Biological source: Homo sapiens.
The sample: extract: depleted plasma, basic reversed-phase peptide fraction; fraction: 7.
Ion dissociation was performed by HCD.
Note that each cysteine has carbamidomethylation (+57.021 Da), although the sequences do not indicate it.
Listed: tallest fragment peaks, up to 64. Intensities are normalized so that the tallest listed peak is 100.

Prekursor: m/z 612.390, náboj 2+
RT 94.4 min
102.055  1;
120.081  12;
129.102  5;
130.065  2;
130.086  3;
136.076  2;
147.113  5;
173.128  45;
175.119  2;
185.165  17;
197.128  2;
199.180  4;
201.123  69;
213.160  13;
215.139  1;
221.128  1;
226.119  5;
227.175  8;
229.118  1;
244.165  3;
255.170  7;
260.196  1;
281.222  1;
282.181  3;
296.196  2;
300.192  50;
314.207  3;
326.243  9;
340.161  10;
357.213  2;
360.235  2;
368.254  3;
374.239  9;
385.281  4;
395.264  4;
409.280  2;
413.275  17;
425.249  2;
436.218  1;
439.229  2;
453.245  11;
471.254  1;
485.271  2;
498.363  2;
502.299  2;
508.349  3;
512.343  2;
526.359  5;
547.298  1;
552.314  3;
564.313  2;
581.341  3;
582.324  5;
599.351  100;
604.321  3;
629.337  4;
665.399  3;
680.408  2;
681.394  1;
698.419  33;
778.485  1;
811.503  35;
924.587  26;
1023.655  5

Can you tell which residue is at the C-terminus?
Lysine (K).

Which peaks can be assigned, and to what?
129.102 y1-H2O, 130.086 y1-NH3, 147.113 y1, 173.128 a2, 185.165 int(LV-CO), 197.128 int(VP), 199.180 int(IL-CO), 201.123 b2, 213.160 int(LV), 226.119 int(PQ), 227.175 int(IL), 260.196 y2, 282.181 b3-H2O, 300.192 b3, 326.243 int(LVI), 340.161 int(PQN), 357.213 y3-NH3, 374.239 y3, 385.281 a4, 395.264 b4-H2O, 413.275 b4, 439.229 int(VPQN), 453.245 int(PQNL), 485.271 y4-NH3, 498.363 a5, 502.299 y4, 508.349 b5-H2O, 526.359 b5, 582.324 y5-NH3, 599.351 y5, 681.394 y6-NH3, 698.419 y6, 811.503 y7, 924.587 y8, 1023.655 y9

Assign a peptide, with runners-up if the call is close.
  SLVILVPQNLK (prob. 0.99)